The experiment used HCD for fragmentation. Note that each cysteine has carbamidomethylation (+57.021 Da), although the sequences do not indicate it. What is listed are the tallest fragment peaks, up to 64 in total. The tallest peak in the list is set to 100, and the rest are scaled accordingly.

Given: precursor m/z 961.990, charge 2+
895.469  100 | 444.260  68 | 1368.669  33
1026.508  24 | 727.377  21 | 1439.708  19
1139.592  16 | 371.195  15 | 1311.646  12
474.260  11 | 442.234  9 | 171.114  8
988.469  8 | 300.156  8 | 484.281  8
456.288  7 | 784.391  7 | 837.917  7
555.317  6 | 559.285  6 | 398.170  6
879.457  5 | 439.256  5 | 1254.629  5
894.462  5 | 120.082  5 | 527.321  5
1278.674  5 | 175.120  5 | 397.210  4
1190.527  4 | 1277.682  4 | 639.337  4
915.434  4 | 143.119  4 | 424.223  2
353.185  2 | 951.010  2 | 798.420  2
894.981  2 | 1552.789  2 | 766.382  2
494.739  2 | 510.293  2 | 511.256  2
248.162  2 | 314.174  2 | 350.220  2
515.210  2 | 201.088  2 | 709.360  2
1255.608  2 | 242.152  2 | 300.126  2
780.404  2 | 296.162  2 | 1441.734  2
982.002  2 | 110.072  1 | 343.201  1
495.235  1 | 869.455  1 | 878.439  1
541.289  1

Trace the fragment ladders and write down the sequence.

The precursor ion at m/z 961.990 carries charge 2+, so its neutral mass is 1921.965 Da.

y ladder from the C-terminus, baseline water + proton = 19.018:
y1 175.120: +156.102 = R
y? 444.260: +269.140 = a gap, left open
y? 559.285: +115.025 = D
y? 727.377: +168.092 = possibly A + P (order not shown)
y? 798.420: +71.043 = A
y? 895.469: +97.049 = P
y? 1026.508: +131.039 = M
y? 1139.592: +113.084 = L/I
y? 1254.629: +115.037 = D
y? 1311.646: +57.017 = G
y? 1368.669: +57.023 = G
y? 1439.708: +71.039 = A
y? 1552.789: +113.081 = L/I
Interval from the last y ion to the full peptide (MH+): 370.18 = a gap, left open

b series, N-terminal end first, starting from the mass of a proton (1.007):
b2 171.114: +170.107 = possibly A + V, or G + L/I (order not shown)
b3 300.156: +129.042 = E
b4 371.195: +71.039 = A
b5 484.281: +113.086 = L/I
b6 555.317: +71.036 = A
b? 784.391: +229.074 = possibly D + N (order not shown)

Putting the steps together: [170.107 Da]EALAGGDLMPA[168.092 Da]D[269.140 Da]R. This is not a full sequence. Leu and Ile weigh the same, so both are written L.

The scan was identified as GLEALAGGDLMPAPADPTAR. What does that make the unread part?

170.107 Da is GL, whose residues add up to 170.106.
168.092 Da is PA, whose residues add up to 168.090.
269.140 Da is PTA, whose residues add up to 269.138.
Peptide mass: 1921.957 Da (calculated).

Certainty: very strong
Assignments:
mz,ion
175.120,y1
444.260,y4
559.285,y5
727.377,y7
798.420,y8
895.469,y9
1026.508,y10
1139.592,y11
1254.629,y12
1311.646,y13
1368.669,y14
1439.708,y15
1552.789,y16
171.114,b2
300.156,b3
371.195,b4
484.281,b5
555.317,b6
784.391,b9
780.404,y8-H2O
878.439,y9-NH3
353.185,b4-H2O
766.382,b9-H2O
879.457,b10-H2O
143.119,a2
343.201,a4
456.288,a5
527.321,a6
201.088,int. EA
242.152,int. LAG
296.162,int. LEA-H2O
314.174,int. LEA